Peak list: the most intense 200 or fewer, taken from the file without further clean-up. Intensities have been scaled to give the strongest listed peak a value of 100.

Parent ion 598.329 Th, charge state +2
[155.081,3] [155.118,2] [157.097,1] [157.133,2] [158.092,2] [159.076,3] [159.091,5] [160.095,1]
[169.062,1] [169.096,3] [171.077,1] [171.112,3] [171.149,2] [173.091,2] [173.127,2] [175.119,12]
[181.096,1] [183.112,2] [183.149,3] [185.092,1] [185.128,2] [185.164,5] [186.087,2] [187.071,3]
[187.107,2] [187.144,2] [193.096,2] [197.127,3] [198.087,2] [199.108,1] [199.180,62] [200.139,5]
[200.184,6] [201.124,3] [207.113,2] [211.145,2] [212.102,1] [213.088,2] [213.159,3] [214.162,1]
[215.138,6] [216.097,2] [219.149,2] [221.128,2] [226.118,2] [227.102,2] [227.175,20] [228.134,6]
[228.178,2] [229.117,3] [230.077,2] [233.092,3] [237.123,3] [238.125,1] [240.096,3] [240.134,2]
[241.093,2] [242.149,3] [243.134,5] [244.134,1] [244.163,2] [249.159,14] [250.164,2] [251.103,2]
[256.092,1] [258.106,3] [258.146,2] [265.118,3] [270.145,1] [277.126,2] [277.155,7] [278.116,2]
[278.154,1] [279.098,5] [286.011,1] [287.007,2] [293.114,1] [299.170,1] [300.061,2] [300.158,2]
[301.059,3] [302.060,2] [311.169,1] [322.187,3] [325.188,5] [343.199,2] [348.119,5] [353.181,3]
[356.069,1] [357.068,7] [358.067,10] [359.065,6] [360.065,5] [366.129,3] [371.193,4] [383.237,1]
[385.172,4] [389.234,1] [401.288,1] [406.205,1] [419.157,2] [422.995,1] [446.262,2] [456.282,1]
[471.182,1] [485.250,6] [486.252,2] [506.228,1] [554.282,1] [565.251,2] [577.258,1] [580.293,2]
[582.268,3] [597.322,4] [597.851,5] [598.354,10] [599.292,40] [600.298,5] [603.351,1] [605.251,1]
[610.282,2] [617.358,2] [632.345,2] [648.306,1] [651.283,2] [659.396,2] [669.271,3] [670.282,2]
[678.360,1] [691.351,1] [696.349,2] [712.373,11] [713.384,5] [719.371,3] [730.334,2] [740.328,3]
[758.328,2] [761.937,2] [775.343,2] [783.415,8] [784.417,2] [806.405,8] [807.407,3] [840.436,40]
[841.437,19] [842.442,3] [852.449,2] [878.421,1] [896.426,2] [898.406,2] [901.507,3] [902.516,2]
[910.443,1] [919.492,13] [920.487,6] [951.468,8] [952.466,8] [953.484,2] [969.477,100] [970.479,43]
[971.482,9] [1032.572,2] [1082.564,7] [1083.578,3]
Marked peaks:
m/z 157.133: internal AL-28
m/z 158.092: y1-17
m/z 159.076: internal EG-28
m/z 169.062: internal EG-18
m/z 175.119: y1
m/z 185.128: internal AL
m/z 187.071: internal EG
m/z 199.180: a2
m/z 200.139: internal LN-28
m/z 200.184: a2 isotope
m/z 215.138: internal IE-28
m/z 227.175: b2
m/z 228.134: internal LN
m/z 228.178: b2 isotope
m/z 240.096: internal EGA-18
m/z 242.149: internal GAL
m/z 243.134: internal IE
m/z 258.106: internal EGA
m/z 299.170: internal ALN
m/z 300.158: internal IEG
m/z 322.187: y2
m/z 371.193: internal IEGA
m/z 485.250: y3
m/z 486.252: y3 isotope
m/z 582.268: y4-17
m/z 712.373: y5
m/z 783.415: y6
m/z 784.417: y6 isotope
m/z 840.436: y7
m/z 841.437: y7 isotope
m/z 842.442: y7 2nd isotope
m/z 951.468: y8-18
m/z 952.466: y8-18 isotope
m/z 969.477: y8
m/z 970.479: y8 isotope
m/z 971.482: y8 2nd isotope
m/z 1082.564: y9
Best match: LIEGALNYFR
Estimated probability: 99%
PTMs: none
Molecular formula: C56H86N14O15
Calculated mass: 1194.6397 Da
Backbone bonds with an ion: 8 of 9
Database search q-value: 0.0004

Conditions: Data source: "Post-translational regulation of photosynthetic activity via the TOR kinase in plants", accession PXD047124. Sample organism: Nicotiana benthamiana. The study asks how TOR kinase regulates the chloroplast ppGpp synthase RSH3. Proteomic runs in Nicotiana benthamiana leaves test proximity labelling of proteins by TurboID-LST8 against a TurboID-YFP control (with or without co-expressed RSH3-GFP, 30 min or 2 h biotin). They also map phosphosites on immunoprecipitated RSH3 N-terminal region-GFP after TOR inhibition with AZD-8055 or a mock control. Sample conditions: material: leaf; treatment: biotin labelling; time: 2 h; extract: streptavidin enrichment of biotinylated proteins. Enzyme used for proteolysis: trypsin. MS/MS on Q Exactive, fragmentation by HCD.